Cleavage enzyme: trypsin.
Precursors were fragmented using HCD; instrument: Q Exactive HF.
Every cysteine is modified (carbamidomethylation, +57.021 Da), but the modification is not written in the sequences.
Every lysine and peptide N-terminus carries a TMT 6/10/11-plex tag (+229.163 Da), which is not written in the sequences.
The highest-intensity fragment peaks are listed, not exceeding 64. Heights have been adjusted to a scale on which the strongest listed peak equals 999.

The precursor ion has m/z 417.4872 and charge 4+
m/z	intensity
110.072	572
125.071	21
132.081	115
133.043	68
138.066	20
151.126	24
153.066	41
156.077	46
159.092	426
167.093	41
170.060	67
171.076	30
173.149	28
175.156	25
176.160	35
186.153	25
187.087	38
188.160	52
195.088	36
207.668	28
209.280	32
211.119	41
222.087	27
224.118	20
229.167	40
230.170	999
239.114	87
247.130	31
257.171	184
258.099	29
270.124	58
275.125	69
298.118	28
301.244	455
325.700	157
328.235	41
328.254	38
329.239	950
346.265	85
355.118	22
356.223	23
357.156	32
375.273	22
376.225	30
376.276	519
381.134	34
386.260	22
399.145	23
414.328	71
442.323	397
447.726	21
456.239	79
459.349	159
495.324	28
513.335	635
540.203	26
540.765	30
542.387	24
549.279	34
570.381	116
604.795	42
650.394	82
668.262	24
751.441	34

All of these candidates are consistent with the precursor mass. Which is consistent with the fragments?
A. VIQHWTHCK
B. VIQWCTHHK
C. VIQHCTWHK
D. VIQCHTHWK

B
Matched b and y ions per candidate: 5 for A, 12 for B, 7 for C and 5 for D.

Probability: 0.99
Annotated peaks:
cleaved tag	230.170
b1	329.239
y2	513.335
imm(H)	110.072
y1	376.276
a1	301.244
imm(W)	159.092
b2	442.323
y2²⁺	257.171
y3²⁺	325.700
b3	570.381
internal TH	239.114
y3	650.394
y5²⁺	456.239
a2	414.328
internal HH	275.125
imm(C(cam))	133.043
y7-NH3²⁺	604.795
internal TH-CO	211.119
y6²⁺	549.279
y4	751.441
internal CTH-H2O	381.134
internal HH-CO	247.130
y6-NH3²⁺	540.765
y4²⁺	376.225
y2-H2O	495.324
a3	542.387
internal CTH	399.145
y5-NH3²⁺	447.726